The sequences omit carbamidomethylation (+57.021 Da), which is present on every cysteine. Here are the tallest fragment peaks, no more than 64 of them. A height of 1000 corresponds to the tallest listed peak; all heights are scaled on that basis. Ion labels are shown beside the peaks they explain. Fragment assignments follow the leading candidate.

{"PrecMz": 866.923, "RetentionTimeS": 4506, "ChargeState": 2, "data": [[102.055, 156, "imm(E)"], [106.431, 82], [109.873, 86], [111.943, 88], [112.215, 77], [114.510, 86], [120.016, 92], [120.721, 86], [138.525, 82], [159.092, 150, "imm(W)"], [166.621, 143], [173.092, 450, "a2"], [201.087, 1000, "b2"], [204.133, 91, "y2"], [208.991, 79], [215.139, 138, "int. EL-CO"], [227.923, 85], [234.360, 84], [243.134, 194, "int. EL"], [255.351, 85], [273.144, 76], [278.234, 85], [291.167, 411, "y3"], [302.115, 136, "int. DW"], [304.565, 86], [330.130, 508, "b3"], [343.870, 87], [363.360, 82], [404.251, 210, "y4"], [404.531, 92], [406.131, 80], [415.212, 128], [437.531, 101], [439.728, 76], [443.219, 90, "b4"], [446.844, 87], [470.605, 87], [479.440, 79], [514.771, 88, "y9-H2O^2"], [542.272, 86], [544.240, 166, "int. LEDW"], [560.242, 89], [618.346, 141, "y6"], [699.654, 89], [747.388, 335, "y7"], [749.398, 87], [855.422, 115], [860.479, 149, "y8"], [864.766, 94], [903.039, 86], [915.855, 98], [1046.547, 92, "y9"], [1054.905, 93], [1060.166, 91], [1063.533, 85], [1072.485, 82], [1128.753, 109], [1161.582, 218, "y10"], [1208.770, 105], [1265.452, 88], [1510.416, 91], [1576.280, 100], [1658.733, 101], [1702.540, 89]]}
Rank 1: AEELEDWIEDVLSGK
Estimated confidence: 99%
Monoisotopic mass: 1731.8203 Da
Matched intensity: 54%
Neutral mass: 1731.831 Da

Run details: Sample organism: Homo sapiens. Which fragmentation method? HCD.